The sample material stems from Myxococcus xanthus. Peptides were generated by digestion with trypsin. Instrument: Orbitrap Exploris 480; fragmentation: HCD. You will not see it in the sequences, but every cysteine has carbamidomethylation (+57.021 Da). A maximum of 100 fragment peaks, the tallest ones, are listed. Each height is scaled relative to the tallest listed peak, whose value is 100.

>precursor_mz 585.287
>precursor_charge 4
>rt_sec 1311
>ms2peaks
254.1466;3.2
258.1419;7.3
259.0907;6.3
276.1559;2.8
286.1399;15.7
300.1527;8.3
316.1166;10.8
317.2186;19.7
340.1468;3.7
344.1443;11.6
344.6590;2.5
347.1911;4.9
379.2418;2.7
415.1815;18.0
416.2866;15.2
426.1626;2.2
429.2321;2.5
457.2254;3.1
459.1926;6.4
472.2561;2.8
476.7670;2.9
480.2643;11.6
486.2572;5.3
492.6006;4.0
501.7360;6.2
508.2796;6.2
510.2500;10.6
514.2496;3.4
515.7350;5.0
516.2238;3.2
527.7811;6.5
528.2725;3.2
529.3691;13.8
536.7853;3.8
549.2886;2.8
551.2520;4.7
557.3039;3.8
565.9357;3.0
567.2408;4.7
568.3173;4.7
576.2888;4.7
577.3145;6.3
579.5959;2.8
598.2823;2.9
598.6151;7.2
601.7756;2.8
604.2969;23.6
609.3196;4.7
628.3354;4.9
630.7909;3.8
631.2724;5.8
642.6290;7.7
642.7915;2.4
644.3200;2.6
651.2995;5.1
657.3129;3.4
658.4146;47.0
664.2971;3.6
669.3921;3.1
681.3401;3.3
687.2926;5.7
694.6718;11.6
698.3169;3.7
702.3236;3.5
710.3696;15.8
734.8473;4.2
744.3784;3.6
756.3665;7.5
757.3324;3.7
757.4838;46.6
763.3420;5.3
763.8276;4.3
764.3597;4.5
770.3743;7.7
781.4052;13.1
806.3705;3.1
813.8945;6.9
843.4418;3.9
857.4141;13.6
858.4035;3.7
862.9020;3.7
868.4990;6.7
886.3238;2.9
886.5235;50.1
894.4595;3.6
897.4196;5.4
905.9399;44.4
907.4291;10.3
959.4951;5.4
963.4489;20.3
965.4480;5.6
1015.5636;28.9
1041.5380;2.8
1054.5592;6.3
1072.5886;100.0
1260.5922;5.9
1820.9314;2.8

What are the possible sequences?
* AIDLDPSSAHAHDNLATVYAEK (0.99)

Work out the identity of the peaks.
y2: 276.1559
y3: 347.1911
y4: 510.2500
y5: 609.3196
y6: 710.3696
y7: 781.4052
y14 2+: 770.3743
y15 2+: 813.8945
y16 2+: 857.4141
y17 2+: 905.9399
y17 3+: 604.2969
y18 2+: 963.4489
y18 3+: 642.6290
y21 3+: 756.3665
b3: 300.1527
b5: 528.2725
y2-H2O: 258.1419
y17-NH3 2+: 897.4196
b16-NH3 2+: 806.3705
int(DLD): 344.1443
int(IDLD): 457.2254
int(PSSAHA): 551.2520

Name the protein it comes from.
Serine/threonine kinase associate protein KapB (kapB, Q93NC5), residues 37 to 58; the same sequence is also encoded elsewhere (other genes: 1).

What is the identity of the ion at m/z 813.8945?
m/z 813.8945: y15 2+, the last 15 residues (SAHAHDNLATVYAEK), charge 2+.

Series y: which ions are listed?
y2, y3, y4, y5, y6, y7, y14, y15, y16, y17, y18 and y21.

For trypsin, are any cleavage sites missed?
Missed cleavages: none.